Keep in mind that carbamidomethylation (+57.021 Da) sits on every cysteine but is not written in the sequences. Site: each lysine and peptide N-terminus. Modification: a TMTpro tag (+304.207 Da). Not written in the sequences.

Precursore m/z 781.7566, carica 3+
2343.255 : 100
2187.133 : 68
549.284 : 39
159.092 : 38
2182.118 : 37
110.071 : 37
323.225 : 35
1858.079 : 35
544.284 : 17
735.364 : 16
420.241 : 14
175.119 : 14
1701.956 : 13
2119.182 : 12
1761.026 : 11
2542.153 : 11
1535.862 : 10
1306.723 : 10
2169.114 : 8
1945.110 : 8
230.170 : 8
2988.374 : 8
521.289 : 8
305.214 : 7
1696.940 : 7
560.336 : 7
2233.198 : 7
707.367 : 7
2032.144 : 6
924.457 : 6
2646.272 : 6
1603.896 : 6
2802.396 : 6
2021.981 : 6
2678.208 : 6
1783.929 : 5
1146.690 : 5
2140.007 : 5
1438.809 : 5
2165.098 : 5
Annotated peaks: 175.119 = y1; 544.284 = y5; 1146.690 = y8; 1306.723 = y9; 1783.929 = y13; 560.336 = b3; 924.457 = b6; 2343.255 = precursor; 305.214 = tag ion
Sequence: PSAFCGICGLKPTGNR (0.90)
Modifications: only the fixed ones | Calculated mass: 2342.2484 Da | Backbone bonds with an ion: 6 of 15 | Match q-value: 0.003 | Organism: Rattus norvegicus | Measured neutral mass: 2342.248 Da | Peptide ends: one end was not made by the enzyme | Residues whose order the peaks leave open: P1-A3, F4-G6, G9-K11, P12-N15

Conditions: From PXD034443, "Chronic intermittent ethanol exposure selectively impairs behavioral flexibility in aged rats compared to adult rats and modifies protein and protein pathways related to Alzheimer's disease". The biological material was derived from Rattus norvegicus. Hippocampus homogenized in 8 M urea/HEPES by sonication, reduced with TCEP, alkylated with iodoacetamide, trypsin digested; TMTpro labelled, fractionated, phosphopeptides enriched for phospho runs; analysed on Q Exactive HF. Sample conditions: material: hippocampus; time: young adult (8 weeks old at start); tmt mix: ethanol gavage and water gavage rats; fraction: 21. Digestion of the proteins employed trypsin. The instrument was Q Exactive HF.